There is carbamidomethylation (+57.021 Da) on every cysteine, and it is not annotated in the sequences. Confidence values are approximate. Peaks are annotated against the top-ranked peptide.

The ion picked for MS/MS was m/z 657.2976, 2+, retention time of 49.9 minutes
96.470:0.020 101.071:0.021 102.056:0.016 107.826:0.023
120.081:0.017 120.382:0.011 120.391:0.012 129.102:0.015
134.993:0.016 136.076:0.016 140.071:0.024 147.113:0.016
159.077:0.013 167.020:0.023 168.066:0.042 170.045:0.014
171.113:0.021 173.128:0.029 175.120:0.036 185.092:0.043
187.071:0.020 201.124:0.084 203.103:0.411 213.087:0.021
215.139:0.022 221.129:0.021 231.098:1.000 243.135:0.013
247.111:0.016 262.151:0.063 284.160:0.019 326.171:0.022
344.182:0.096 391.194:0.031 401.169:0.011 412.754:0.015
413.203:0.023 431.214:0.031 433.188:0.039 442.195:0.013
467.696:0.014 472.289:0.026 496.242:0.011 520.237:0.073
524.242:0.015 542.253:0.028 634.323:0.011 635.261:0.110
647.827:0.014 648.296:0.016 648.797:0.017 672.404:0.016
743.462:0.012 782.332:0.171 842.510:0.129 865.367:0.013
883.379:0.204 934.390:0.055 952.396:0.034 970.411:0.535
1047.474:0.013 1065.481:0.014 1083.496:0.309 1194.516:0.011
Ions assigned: {"Imm-E": 102.06, "Imm-F": 120.08, "internal IS-28": 173.13, "y1": 175.12, "internal IS": 201.12, "a2": 203.10, "b2-18": 213.09, "internal EI-28": 215.14, "b2": 231.10, "internal EI": 243.14, "y2": 262.15, "b3-18": 326.17, "b3": 344.18, "y3": 391.19, "b4-18": 413.20, "b4": 431.21, "y7-18^2": 433.19, "y7^2": 442.20, "y4": 520.24, "y9^2": 542.25, "y5": 635.26, "prec-18^2": 648.30, "prec-18^2 iso1": 648.80, "y6": 782.33, "y7-18": 865.37, "y7": 883.38, "y8-18": 952.40, "y8": 970.41, "y9-18": 1065.48, "y9": 1083.50}
Suggested sequence: TEISTFDEESR - 0.99
Modified residues: none; Formula: C54H84N14O24; Precursor mass error: +1.8 ppm; Precursor neutral mass: 1312.581 Da; Stretches of unproven order: T1-E2

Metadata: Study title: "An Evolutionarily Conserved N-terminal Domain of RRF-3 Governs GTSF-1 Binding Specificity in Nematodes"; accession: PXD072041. The study's record names Caenorhabditis briggsae and Pristionchus pacificus. Conditions of this sample: material: whole animals (gravid adults); genotype: wild type; treatment: IgG control (rabbit IgG); time: adult; extract: immunoprecipitation. The peptides come from proteins digested with trypsin. Fragmentation: HCD; instrument: Q Exactive Plus.